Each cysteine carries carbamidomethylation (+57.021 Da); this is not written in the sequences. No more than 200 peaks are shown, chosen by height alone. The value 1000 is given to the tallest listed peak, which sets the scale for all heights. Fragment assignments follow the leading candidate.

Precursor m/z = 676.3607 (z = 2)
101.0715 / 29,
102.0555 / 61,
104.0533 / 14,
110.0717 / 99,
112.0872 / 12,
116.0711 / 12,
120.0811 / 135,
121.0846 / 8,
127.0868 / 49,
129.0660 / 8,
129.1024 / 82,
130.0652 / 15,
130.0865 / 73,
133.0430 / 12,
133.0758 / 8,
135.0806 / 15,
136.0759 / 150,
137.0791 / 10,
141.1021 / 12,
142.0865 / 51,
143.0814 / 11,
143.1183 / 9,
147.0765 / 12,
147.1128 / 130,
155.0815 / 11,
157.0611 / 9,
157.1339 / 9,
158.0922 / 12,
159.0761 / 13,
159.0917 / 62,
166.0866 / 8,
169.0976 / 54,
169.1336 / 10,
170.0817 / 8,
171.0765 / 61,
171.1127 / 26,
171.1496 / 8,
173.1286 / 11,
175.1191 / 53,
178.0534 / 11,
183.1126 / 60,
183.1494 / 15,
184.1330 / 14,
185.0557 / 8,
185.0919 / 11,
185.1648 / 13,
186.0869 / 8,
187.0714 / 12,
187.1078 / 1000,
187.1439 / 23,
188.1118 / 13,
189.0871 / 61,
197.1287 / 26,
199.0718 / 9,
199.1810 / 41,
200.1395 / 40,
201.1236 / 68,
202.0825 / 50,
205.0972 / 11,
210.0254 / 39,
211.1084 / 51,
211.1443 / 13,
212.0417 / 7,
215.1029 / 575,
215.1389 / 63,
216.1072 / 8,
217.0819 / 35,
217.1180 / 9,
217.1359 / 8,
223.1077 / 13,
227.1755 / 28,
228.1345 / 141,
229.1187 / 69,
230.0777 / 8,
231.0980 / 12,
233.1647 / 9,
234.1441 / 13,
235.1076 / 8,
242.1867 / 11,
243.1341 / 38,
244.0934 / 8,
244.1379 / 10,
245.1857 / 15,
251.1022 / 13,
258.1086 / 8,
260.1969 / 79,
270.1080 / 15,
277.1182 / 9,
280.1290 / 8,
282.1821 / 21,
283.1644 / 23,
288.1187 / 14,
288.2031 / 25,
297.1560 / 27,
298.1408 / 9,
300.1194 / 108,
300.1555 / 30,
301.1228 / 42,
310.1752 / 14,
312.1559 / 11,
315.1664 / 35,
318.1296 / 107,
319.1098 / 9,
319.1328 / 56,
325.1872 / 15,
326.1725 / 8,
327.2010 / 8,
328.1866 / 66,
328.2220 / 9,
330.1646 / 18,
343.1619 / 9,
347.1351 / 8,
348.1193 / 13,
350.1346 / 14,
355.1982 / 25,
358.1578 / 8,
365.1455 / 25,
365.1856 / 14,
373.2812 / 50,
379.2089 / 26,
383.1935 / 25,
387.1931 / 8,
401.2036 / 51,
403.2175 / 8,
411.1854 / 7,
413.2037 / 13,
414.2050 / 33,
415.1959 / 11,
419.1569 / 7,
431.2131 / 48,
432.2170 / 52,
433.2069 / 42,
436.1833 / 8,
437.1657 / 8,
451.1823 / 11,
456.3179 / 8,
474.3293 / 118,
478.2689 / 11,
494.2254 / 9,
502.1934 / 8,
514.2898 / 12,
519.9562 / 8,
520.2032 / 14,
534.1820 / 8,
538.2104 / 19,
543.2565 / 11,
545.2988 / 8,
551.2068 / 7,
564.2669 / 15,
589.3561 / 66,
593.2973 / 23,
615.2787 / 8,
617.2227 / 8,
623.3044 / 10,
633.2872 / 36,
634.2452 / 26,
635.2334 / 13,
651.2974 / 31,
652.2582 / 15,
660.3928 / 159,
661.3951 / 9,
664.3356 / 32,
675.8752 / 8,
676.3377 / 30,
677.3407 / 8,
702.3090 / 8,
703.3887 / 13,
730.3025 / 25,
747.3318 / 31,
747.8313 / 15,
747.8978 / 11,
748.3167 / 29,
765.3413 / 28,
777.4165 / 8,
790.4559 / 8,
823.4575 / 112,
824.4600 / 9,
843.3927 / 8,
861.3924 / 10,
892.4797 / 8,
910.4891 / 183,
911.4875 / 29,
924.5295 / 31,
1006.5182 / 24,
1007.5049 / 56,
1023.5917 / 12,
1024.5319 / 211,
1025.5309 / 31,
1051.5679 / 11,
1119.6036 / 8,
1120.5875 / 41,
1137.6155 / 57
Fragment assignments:
  147.1128 y1
  260.1969 y2
  373.2812 y3
  474.3293 y4
  589.3561 y5
  660.3928 y6
  823.4575 y7
  910.4891 y8
  1024.5319 y9
  1137.6155 y10
  215.1029 b2
  328.1866 b3
  129.1024 y1-H2O
  130.0865 y1-NH3
  242.1867 y2-H2O
  456.3179 y4-H2O
  892.4797 y8-H2O
  1006.5182 y9-H2O
  1007.5049 y9-NH3
  1119.6036 y10-H2O
  1120.5875 y10-NH3
  310.1752 b3-H2O
  187.1078 a2
  159.0761 int(AD-CO)
  187.0714 int(AD)
  187.1439 int(TL-CO)
  189.0871 int(DT-CO)
  197.1287 int(TL-H2O)
  199.0718 int(DT-H2O)
  199.1810 int(LI-CO)
  200.1395 int(LN-CO)
  202.0825 int(NS)
  215.1389 int(TL)
  217.0819 int(DT)
  223.1077 int(SY-CO)
  227.1755 int(LI)
  228.1345 int(LN)
  235.1076 int(YA)
  251.1022 int(SY)
  270.1080 int(ADT-H2O)
  288.1187 int(ADT)
  297.1560 int(LNS-H2O)
  312.1559 int(DTL-H2O)
  315.1664 int(LNS)
  327.2010 int(VLN)
  328.2220 int(TLI)
  330.1646 int(DTL)
  347.1351 int(NSY-H2O)
  350.1346 int(YAD)
  365.1455 int(NSY)
  401.2036 int(ADTL)
  436.1833 int(NSYA)
  437.1657 int(SYAD)
  451.1823 int(YADT)
  136.0759 imm(Y)
  137.0791 imm(Y) M+1
  188.1118 a2 M+1
  216.1072 b2 M+1
  661.3951 y6 M+1
  824.4600 y7 M+1
  911.4875 y8 M+1
  1025.5309 y9 M+1
Rank 1: DVLNSYADTLIK 0.99
Modified residues: none; Formula: C60H98N14O21; Monoisotopic mass: 1350.7031 Da; Bonds covered: 10 of 11; Observed mass: 1350.707 Da; Order not fixed by the main ion series: D1-V2

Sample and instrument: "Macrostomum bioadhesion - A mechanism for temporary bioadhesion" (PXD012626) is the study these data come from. The sample was prepared from Macrostomum lignano. Recorded for this sample: strain: DV1; material: tail tissue; extract: deglycosylated. The protease used was trypsin. Data were collected with HCD fragmentation on Q Exactive.